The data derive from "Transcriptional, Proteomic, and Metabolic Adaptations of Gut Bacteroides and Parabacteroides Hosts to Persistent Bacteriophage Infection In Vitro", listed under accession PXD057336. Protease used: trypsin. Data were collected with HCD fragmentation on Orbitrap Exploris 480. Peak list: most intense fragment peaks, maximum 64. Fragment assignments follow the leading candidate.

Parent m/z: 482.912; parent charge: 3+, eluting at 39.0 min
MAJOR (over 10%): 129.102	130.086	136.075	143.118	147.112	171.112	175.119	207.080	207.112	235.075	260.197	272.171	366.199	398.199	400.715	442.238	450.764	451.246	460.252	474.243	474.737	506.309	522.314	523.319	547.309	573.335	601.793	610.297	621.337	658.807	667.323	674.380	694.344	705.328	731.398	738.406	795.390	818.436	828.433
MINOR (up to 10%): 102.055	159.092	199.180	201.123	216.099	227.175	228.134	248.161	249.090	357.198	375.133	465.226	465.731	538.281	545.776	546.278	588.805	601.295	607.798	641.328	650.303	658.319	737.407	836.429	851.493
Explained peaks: 102.055 -> Imm-E, 129.102 -> y1-H2O, 130.086 -> y1-NH3, 147.112 -> y1, 159.092 -> Imm-W, 357.198 -> b3, 545.776 -> y8++, 546.278 -> y8++ M+1, 658.319 -> y5
Candidate peptides:
  GWIERFWNNPK: tentative, 50%
  AGVQVMKDPTDGTK: speculative, 5%
Neutral mass: 1445.714 Da
Apparently also in the isolation window: M(+15.99)SGTIGVER, charge 2, m/z 483.24; its peaks: 175.119 -> y1, 235.075 -> b2, 460.252 -> y4, 573.335 -> y5, 674.380 -> y6, 818.436 -> y8